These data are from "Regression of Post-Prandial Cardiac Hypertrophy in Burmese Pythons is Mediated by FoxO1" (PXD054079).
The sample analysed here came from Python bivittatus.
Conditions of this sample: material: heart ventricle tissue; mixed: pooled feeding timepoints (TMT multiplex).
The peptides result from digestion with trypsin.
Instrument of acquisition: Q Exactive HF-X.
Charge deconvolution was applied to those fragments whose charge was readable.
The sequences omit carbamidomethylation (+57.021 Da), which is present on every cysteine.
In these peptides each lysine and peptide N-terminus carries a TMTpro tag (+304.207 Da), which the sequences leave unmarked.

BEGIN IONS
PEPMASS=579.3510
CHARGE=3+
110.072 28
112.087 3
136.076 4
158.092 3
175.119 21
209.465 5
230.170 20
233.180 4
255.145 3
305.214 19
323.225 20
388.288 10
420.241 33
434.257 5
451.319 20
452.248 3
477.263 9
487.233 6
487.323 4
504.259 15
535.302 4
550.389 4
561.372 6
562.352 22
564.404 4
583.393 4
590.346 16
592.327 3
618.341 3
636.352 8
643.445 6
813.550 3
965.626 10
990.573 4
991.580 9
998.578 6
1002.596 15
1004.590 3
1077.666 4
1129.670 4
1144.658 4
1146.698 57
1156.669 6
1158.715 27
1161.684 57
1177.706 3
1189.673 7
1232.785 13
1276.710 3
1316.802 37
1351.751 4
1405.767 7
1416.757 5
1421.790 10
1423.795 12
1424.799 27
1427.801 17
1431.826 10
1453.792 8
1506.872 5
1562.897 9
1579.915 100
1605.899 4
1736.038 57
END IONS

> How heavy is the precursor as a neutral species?
The expression (m/z − 1.00728) × 3 evaluates to 1735.031 Da.

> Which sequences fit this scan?
DGIPLKPTMR (confidence 99%)

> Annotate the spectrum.
immonium R-NH3 at 112.087; y_1-NH3 at 158.092; y_1 at 175.119; whole tag at 305.214; b_1 at 420.241; b_2 at 477.263; y_4-NH3 at 487.233; y_4 at 504.259; a_3 at 562.352; b_3 at 590.346; internal-PLK at 643.445; y_7-NH3 at 1129.670; y_7 at 1146.698; b_6 at 1232.785; y_9 at 1316.802; precursor at 1736.038

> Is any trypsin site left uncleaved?
There are none.

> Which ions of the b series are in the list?
b1, b2, b3 and b6.